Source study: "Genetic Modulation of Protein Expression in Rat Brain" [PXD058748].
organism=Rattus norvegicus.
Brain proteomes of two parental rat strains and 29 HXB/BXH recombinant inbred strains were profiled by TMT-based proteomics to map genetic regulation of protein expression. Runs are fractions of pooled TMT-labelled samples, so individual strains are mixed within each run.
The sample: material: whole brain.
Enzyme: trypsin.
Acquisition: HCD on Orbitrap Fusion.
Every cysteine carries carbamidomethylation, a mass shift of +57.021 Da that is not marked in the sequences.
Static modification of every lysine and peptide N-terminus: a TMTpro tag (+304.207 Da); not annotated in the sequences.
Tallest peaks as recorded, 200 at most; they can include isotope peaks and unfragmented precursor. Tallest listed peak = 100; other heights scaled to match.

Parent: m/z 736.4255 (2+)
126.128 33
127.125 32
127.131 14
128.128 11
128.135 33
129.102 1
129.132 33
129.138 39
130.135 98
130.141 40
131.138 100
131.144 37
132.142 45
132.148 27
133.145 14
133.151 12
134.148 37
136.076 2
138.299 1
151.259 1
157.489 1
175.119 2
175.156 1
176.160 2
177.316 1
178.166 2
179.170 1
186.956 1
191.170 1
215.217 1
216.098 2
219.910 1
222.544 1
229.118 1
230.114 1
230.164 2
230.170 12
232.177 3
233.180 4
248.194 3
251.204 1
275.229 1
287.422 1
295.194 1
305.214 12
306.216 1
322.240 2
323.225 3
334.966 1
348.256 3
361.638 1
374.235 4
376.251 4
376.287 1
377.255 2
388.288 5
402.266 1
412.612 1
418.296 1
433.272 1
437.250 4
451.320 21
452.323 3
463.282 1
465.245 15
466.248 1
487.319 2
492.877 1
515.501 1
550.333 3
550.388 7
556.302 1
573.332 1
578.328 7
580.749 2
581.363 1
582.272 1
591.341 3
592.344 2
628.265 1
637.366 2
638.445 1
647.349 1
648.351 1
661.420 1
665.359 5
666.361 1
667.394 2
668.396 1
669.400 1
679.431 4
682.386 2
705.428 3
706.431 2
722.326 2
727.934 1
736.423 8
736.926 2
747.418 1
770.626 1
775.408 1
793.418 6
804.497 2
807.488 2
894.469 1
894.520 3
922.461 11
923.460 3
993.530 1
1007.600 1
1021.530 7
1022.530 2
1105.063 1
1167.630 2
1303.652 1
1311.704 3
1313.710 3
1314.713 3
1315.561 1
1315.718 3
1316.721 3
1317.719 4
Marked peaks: reporter at 126.128 | reporter at 127.125 | reporter at 127.131 | reporter at 128.128 | reporter at 128.135 | reporter at 129.132 | reporter at 129.138 | reporter at 130.135 | reporter at 130.141 | reporter at 131.138 | reporter at 131.144 | reporter at 132.142 | reporter at 132.148 | reporter at 133.145 | reporter at 133.151 | reporter at 134.148 | SQ internal at 216.098 | EV internal at 229.118 | cleaved tag at 305.214 | cleaved tag isotope at 306.216 | a1 at 437.250 | y1 at 451.320 | y1 isotope at 452.323 | b1 at 465.245 | b1 isotope at 466.248 | a2 at 550.333 | y2 at 550.388 | b2 at 578.328 | a3 at 637.366 | b3-H2O at 647.349 | b3-H2O isotope at 648.351 | y3-H2O at 661.420 | b3 at 665.359 | b3 isotope at 666.361 | y3 at 679.431 | precursor++ at 736.423 | precursor++ isotope at 736.926 | b4-H2O at 775.408 | b4 at 793.418 | y4 at 807.488 | a5 at 894.469 | y5 at 894.520 | b5 at 922.461 | b5 isotope at 923.460 | a6 at 993.530 | y6 at 1007.600 | b6 at 1021.530 | b6 isotope at 1022.530
Peptide call: CLSQEVK, probability 99%
PTMs: only the fixed ones
Error: +0.2 ppm
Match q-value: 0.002
Species: Rattus norvegicus
Observed mass: 1470.836 Da
Order not shown by the fragments: none